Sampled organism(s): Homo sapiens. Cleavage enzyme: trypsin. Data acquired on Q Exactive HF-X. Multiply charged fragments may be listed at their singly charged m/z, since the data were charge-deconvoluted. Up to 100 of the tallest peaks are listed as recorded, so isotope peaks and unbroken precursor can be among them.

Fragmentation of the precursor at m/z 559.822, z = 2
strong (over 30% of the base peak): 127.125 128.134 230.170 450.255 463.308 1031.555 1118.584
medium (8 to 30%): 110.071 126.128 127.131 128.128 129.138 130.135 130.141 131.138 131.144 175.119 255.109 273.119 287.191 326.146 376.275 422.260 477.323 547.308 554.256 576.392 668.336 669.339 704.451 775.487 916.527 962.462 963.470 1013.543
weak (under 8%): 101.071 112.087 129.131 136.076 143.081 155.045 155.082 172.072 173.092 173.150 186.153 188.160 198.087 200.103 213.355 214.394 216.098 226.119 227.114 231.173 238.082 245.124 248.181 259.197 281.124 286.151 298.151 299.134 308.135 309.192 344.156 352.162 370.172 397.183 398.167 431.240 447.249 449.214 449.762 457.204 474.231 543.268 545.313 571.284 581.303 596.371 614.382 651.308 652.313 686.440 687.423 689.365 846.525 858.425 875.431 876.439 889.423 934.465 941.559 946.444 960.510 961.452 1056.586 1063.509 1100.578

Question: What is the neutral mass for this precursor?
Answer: With 1.00728 as the proton mass, (m/z − 1.00728) × 2 = 1117.629 Da.

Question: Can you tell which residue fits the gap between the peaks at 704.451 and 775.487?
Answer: Here the gap is 71.036, a match for alanine (A) with its residue mass of 71.037.

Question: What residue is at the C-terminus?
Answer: Residue: lysine (K).

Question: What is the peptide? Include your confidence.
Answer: {"GNTAAQLSK(+229.16)": "99%"}

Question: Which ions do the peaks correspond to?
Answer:
  376.28 y1+ +K(+229.16)
  463.31 y2+ +S
  576.39 y3+ +L
  704.45 y4+ +Q
  775.49 y5+ +A
  846.53 y6+ +A
  172.07 b2+ +GN
  273.12 b3+ +T
  344.16 b4+ +A
  686.44 y4-H2O+
  687.42 y4-NH3+
  155.05 b2-NH3+
  255.11 b3-H2O+
  326.15 b4-H2O+
  397.18 b5-H2O+
  398.17 b5-NH3+
  245.12 a3+
  101.07 imm. Q
  230.17 tag ion
  126.13 tag reporter
  127.13 tag reporter
  127.13 tag reporter
  128.13 tag reporter
  128.13 tag reporter
  129.13 tag reporter
  129.14 tag reporter
  130.14 tag reporter
  130.14 tag reporter
  131.14 tag reporter
  131.14 tag reporter
  231.17 tag ion 13C